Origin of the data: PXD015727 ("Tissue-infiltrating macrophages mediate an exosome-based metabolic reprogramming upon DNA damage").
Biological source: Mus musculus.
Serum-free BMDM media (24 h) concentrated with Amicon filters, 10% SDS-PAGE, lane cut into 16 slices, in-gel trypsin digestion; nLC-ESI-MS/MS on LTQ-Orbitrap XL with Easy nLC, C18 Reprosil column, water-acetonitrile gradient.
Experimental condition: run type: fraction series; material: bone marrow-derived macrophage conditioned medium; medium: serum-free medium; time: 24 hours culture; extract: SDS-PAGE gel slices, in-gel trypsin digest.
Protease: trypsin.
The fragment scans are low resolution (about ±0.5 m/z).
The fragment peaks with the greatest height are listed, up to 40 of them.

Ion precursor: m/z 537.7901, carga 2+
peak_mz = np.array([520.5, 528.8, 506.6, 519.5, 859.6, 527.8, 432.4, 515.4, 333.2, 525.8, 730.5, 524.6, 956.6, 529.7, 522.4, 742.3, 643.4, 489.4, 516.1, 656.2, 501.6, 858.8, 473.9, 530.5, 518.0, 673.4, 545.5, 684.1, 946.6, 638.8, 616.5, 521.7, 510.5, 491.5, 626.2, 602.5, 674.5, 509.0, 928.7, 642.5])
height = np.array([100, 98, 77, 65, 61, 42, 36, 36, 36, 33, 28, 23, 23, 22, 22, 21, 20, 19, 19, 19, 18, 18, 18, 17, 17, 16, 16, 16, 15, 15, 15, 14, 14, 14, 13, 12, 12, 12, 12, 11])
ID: [Carbamidomethyl]-ASENAIVWK [fair, 75%]; else none of these [speculative, 25%]
Precursor neutral mass: 1073.566 Da
Labelled peaks: y2 +WK at 333.2; y3 +V at 432.4; y4 +I at 545.5; y5 +A at 616.5; y6 +N at 730.5; y7 +E at 859.6; y8 +S at 946.6; y8++ at 473.9; b6 at 643.4; b8 +VW at 928.7; parent-H2O++ at 528.8